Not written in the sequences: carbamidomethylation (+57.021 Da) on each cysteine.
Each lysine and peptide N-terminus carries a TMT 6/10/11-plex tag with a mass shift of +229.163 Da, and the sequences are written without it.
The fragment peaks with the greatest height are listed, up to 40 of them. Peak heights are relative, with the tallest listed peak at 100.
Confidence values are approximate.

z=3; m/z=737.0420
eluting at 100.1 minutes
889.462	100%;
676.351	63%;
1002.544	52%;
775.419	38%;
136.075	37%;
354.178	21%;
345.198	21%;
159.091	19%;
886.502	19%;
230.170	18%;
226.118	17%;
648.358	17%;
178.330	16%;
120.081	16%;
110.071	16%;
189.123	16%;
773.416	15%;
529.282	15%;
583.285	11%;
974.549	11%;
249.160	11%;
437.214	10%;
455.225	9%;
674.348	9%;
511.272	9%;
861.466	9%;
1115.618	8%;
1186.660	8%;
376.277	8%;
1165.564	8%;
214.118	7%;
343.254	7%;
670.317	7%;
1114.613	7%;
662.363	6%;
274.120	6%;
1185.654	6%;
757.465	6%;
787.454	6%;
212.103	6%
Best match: DPSFVNIPQQTQSWYLG (0.90)
Mods: only the fixed ones
Elemental formula: C99[13C]4H150N23[15N]O30
Calculated monoisotopic mass: 2208.1054 Da
Matched intensity: 75%
Backbone bonds with an ion: 7 of 16
From protein: Nuclear factor 1 A-type (NFIA, Q12857)
Species: Homo sapiens
Order not fixed by the main ion series: P2-S3, P8-Y15, L16-G17
Fragment annotation: 889.462 -> b6 | 676.351 -> b4 | 1002.544 -> b7 | 775.419 -> b5 | 136.075 -> imm. Y | 354.178 -> int(PQQ) | 345.198 -> b1 | 159.091 -> imm. W | 230.170 -> whole tag | 226.118 -> int(PQ) | 648.358 -> a4 | 120.081 -> imm. F | 189.123 -> y2 | 529.282 -> b3 | 583.285 -> int(PQQTQ) | 974.549 -> a7 | 455.225 -> int(PQQT) | 511.272 -> b3-H2O | 861.466 -> a6 | 214.118 -> int(VN) | 670.317 -> int(PQQTQS) | 274.120 -> int(SW)
Likely co-fragmented peptide: ILTEAEIDAHLVALAERD (3+), giving 674.348 -> y6 | 757.465 -> b5 | 773.416 -> y7 | 886.502 -> y8 | 1114.613 -> b8 | 1185.654 -> b9

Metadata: Sample species: Homo sapiens. Experimental condition: material: cultured cells. The proteins underwent trypsin digestion. Instrument = Orbitrap Fusion Lumos; fragmentation = HCD.